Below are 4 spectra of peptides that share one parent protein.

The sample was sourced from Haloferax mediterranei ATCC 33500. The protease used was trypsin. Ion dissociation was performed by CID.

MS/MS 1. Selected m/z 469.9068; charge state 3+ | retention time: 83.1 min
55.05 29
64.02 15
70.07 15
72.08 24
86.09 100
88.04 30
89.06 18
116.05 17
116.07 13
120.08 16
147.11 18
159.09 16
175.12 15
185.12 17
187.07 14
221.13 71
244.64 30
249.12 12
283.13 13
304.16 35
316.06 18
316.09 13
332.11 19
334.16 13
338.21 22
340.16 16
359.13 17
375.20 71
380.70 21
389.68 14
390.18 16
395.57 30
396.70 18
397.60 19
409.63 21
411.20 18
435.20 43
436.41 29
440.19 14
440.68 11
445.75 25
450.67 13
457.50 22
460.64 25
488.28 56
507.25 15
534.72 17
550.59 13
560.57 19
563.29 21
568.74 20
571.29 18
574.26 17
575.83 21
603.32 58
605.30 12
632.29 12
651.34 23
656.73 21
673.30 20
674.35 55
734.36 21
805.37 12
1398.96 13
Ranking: {"TFWALDADLAER": 0.90}
Peaks accounted for: 86.09 -> L/I immonium, 120.08 -> F immonium, 159.09 -> W immonium, 175.12 -> y1, 221.13 -> a2, 244.64 -> y4^2+, 249.12 -> b2, 304.16 -> y2, 375.20 -> y3, 435.20 -> b3, 488.28 -> y4, 571.29 -> y10-H2O^2+, 603.32 -> y5, 674.35 -> y6, 734.36 -> b6

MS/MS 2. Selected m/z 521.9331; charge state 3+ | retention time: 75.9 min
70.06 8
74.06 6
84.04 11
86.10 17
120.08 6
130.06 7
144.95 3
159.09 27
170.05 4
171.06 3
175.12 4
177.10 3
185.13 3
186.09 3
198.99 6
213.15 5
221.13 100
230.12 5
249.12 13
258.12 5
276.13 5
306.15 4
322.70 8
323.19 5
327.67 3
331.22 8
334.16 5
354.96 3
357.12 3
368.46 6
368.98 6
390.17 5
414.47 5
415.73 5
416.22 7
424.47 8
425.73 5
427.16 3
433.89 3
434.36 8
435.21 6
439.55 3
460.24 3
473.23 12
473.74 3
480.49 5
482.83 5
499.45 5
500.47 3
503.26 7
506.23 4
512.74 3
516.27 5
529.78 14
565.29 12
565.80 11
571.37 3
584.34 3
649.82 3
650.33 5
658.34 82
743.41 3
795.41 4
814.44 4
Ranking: {"TFWALDADLAERR": 0.99}
Peaks accounted for: 74.06 -> a1, 86.10 -> L/I immonium, 120.08 -> F immonium, 159.09 -> W immonium, 175.12 -> y1, 185.13 -> internal AL, 221.13 -> a2, 249.12 -> b2, 322.70 -> y5^2+, 331.22 -> y2, 334.16 -> internal FW, 415.73 -> y7^2+, 435.21 -> b3, 473.23 -> y8^2+, 506.23 -> b4, 516.27 -> precursor-NH3^3+, 529.78 -> y9^2+, 565.29 -> y10^2+, 649.82 -> y11-NH3^2+, 650.33 -> y11-NH3^2+ iso1, 658.34 -> y11^2+

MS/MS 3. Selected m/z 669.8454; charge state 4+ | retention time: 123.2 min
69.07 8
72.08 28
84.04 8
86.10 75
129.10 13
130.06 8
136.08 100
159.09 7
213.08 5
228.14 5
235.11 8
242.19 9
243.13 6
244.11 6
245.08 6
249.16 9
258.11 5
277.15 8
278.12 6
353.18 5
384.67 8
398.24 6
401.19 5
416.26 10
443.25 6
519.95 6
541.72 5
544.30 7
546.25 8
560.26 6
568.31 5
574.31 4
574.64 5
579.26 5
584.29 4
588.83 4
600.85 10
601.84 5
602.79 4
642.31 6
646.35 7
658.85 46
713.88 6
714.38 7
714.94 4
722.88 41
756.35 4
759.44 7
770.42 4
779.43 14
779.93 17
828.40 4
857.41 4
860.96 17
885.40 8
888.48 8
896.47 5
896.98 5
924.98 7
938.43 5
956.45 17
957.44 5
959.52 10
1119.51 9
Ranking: {"IGVQEDWGAYIEDLKAEITEQLR": 0.99}
Peaks accounted for: 72.08 -> V immonium, 84.04 -> E-H2O immonium, 86.10 -> L/I immonium, 136.08 -> Y immonium, 159.09 -> W immonium, 235.11 -> internal AY, 242.19 -> a3, 245.08 -> internal ED, 258.11 -> internal QE, 277.15 -> internal YI, 398.24 -> b4, 416.26 -> y3, 519.95 -> y13^3+, 544.30 -> y9^2+, 574.31 -> y14^3+, 600.85 -> y10^2+, 642.31 -> b6, 646.35 -> y5, 713.88 -> y12-H2O^2+, 714.38 -> y12-NH3^2+, 722.88 -> y12^2+, 759.44 -> y6, 770.42 -> y13-H2O^2+, 779.43 -> y13^2+, 779.93 -> y13^2+ iso1, 828.40 -> b7, 857.41 -> a8, 860.96 -> y14^2+, 885.40 -> b8, 888.48 -> y7, 896.47 -> y15^2+, 924.98 -> y16^2+, 938.43 -> b9-H2O, 956.45 -> b9, 959.52 -> y8, 1119.51 -> b10

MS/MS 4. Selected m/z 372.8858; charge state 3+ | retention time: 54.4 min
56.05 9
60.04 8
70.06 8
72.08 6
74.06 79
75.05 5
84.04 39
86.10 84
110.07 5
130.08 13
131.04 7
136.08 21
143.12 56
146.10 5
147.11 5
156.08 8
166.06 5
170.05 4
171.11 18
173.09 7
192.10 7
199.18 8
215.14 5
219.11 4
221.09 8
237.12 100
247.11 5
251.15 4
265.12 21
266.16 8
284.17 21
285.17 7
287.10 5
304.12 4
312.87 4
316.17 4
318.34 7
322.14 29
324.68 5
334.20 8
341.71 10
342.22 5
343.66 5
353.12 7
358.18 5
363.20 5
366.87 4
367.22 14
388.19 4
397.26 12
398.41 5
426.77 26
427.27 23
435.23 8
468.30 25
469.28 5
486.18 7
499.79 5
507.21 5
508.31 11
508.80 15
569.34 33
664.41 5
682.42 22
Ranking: {"TYGILTAIHK": 0.99}
Peaks accounted for: 74.06 -> y1^2+, 86.10 -> L/I immonium, 136.08 -> Y immonium, 143.12 -> internal GI-CO, 147.11 -> y1, 171.11 -> internal GI, 221.09 -> internal YG, 237.12 -> a2, 247.11 -> b2-H2O, 251.15 -> internal IH, 265.12 -> b2, 284.17 -> y2, 285.17 -> y5^2+, 304.12 -> b3-H2O, 322.14 -> b3, 341.71 -> y6^2+, 367.22 -> precursor-NH3^3+, 397.26 -> y3, 426.77 -> y8^2+, 435.23 -> b4, 468.30 -> y4, 499.79 -> y9-NH3^2+, 508.31 -> y9^2+, 569.34 -> y5, 664.41 -> y6-H2O, 682.42 -> y6

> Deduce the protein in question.
A-type ATP synthase subunit A (atpA, I3R1D1).

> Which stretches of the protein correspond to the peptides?
TFWALDADLAER (415-426), TFWALDADLAERR (415-427), TYGILTAIHK (522-531), IGVQEDWGAYIEDLKAEITEQLR (561-583).

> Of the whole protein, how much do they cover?
They account for 46 of the protein's 586 residues (8%).